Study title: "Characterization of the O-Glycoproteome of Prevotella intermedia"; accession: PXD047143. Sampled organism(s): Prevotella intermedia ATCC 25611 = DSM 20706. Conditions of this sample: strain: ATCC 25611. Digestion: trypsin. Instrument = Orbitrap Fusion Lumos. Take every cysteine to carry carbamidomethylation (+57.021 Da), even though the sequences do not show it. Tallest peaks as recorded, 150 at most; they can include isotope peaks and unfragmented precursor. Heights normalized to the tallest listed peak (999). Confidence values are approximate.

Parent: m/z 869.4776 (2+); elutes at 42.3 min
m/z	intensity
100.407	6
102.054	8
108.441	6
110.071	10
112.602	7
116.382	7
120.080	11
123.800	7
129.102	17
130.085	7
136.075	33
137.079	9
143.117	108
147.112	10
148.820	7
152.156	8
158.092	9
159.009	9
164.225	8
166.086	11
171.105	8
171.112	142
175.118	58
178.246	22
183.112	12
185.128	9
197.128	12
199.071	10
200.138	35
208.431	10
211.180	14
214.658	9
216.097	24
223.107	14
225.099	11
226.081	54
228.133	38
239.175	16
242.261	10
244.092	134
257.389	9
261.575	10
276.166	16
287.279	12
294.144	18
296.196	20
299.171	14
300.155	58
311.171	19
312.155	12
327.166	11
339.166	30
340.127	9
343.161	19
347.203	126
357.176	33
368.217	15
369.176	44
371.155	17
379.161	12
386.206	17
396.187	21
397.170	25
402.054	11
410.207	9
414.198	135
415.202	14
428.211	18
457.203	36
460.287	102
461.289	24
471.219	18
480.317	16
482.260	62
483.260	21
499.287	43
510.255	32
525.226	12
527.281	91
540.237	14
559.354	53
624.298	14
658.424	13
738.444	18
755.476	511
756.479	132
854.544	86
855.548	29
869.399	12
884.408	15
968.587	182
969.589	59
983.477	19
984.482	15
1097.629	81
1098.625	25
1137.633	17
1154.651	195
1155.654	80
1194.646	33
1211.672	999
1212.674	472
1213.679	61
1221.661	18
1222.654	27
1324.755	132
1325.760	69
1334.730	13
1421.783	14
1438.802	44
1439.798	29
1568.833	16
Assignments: y12 = 1211.672, y7 = 755.476, y12+i = 1212.674, y11 = 1154.651, y9 = 968.587, b2 = 171.112, b4 = 414.198, EN internal = 244.092, y7+i = 756.479, y13 = 1324.755, y3 = 347.203, a2 = 143.117, y4 = 460.287, b5 = 527.281, y8 = 854.544, y10 = 1097.629, y11+i = 1155.654, y13+i = 1325.760, y12+2i = 1213.679, y9+i = 969.589, b3 = 300.155, y1 = 175.118, EN-H2O internal = 226.081, y5 = 559.354, y14 = 1438.802, a5 = 499.287, NI internal = 228.133, NI-CO internal = 200.138, ENI internal = 357.176, y12-NH3 = 1194.646, b5-NH3 = 510.255, ENI-H2O internal = 339.166, y14+i = 1439.798, y8+i = 855.548, b4-NH3 = 397.170, y10+i = 1098.625, EN-CO internal = 216.097, y4+i = 461.289, b4-H2O = 396.187, VPV internal = 296.196, NVP internal = 311.171, VEN internal = 343.161, b10 = 983.477, y7-NH3 = 738.444, a4 = 386.206, y11-NH3 = 1137.633, y2 = 276.166, PVVIA internal = 480.317, b9 = 884.408, b10+i = 984.482, y14-NH3 = 1421.783, b7-NH3 = 624.298, b4+i = 415.202, y6 = 658.424, VP internal = 197.128, y1-NH3 = 158.092, IA internal = 185.128, imm(E) = 102.054
Likeliest peptide: AVENIGGENVPVVIATR (confidence 0.99)
PTMs: none
Backbone bonds with an ion: 15 of 16
Neutral mass: 1736.941 Da